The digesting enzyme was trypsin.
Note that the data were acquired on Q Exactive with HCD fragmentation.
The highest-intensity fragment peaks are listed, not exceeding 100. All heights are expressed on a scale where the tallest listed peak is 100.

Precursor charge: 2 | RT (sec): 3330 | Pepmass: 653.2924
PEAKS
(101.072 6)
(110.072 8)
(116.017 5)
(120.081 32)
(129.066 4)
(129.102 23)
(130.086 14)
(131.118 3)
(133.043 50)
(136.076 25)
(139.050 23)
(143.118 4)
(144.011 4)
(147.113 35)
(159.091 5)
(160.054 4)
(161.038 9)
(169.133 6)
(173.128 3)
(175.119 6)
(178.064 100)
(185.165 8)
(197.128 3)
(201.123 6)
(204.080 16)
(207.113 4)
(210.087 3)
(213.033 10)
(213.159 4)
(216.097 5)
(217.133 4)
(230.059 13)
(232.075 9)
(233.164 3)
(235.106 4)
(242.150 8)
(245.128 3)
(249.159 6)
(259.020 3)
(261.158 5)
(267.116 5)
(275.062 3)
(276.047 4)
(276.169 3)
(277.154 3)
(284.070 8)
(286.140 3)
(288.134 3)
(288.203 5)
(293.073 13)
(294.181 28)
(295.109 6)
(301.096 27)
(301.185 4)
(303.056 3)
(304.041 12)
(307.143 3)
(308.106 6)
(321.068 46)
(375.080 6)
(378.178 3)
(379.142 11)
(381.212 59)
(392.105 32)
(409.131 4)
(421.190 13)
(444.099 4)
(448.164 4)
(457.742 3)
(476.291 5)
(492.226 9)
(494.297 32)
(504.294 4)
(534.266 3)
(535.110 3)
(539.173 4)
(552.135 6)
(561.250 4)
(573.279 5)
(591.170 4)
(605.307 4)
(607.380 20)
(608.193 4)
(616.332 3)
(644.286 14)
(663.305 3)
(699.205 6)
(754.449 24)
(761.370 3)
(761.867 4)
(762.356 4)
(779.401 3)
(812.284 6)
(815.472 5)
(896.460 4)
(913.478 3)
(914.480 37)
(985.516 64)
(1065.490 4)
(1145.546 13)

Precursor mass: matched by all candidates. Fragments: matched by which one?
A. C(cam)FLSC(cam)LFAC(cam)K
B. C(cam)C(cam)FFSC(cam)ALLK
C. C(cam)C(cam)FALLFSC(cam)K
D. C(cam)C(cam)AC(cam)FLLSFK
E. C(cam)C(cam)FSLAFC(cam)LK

It's D: C(cam)C(cam)AC(cam)FLLSFK.

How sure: 99%
Interpreted peaks: 147.11 y1, 294.18 y2, 381.21 y3, 494.30 y4, 607.38 y5, 754.45 y6, 914.48 y7, 457.74 y7(2+), 985.52 y8, 1145.55 y9, 573.28 y9(2+), 321.07 b2, 392.11 b3, 552.14 b4, 699.21 b5, 812.28 b6, 129.10 y1-18, 130.09 y1-17, 276.17 y2-18, 277.15 y2-17, 476.29 y4-18, 896.46 y7-18, 303.06 b2-18, 133.04 a1, 293.07 a2, 644.29 precursor-18(2+), 173.13 int. LS-28, 201.12 int. LS, 204.08 int. C(cam)A-28, 207.11 int. SF-28, 232.08 int. C(cam)A, 233.16 int. FL-28, 235.11 int. SF, 261.16 int. FL, 308.11 int. C(cam)F, 379.14 int. AC(cam)F, 421.19 int. C(cam)FL, 492.23 int. AC(cam)FL, 539.17 int. C(cam)AC(cam)F, 120.08 immonium F